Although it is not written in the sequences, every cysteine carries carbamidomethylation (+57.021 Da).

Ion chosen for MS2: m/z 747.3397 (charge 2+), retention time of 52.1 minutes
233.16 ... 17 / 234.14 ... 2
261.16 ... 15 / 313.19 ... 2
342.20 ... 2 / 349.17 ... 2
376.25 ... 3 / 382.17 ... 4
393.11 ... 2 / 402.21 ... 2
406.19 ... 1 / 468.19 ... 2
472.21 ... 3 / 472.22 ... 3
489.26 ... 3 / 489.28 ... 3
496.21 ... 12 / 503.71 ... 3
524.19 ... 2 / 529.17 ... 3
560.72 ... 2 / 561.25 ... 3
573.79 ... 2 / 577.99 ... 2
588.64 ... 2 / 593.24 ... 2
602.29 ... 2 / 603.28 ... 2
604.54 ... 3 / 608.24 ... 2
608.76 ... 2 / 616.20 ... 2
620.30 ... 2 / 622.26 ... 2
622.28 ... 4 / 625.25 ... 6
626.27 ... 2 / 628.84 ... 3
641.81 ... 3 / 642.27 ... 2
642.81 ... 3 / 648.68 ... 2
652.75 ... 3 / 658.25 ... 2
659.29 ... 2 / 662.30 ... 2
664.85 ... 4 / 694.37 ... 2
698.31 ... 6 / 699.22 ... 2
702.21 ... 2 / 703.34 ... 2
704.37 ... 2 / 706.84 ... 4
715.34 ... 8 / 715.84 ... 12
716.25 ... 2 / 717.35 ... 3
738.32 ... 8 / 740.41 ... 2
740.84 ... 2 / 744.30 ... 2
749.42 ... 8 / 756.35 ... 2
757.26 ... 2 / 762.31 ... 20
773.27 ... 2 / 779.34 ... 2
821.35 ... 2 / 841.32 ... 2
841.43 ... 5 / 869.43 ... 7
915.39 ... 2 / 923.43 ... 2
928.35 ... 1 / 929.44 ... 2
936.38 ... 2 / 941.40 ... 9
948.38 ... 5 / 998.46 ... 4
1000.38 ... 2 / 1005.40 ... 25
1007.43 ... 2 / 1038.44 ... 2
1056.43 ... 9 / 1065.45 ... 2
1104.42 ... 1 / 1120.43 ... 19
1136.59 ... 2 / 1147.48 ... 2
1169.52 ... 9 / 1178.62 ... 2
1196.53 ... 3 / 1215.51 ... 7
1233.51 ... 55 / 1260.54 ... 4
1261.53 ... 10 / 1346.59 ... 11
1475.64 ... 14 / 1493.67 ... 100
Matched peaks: 234.14 = y2, 349.17 = y3, 496.21 = y4, 625.25 = y5, 762.31 = y6, 948.38 = y7, 1005.40 = y8, 1120.43 = y9, 560.72 = y9^2, 1233.51 = y10, 1346.59 = y11, 261.16 = b2, 489.28 = b4, 869.43 = b7, 998.46 = b8, 1260.54 = b10, 561.25 = y5-64, 698.31 = y6-64, 744.30 = y6-18, 1056.43 = y9-64, 1169.52 = y10-64, 1215.51 = y10-18, 608.76 = y10-17^2, 1196.53 = b10-64, 233.16 = a2, 841.43 = a7, 715.34 = p-64^2, 1493.67 = p, 342.20 = int. ILD, 529.17 = int. HEM[+15.9949]D, 715.84 = p-64^2 13C
Interpretation: FILDGWHEM[+15.9949]DSK
Certainty: almost certain, 99%
Modifications: oxidation on M9 | Elemental formula: C67H96N16O21S | Monoisotopic mass: 1492.6657 Da | Precursor error: -0.5 ppm | Share of listed intensity explained: 67% | Neutral mass: 1492.665 Da | Residues the ladder does not order: S11-K12

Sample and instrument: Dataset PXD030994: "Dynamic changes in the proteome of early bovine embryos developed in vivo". Source species: Bos taurus. The sample: strain: Holstein (donor dams); material: pooled embryos; setting: developed in vivo; time: blastocyst. Protease used: trypsin. Measurements were performed with timsTOF Pro as the instrument.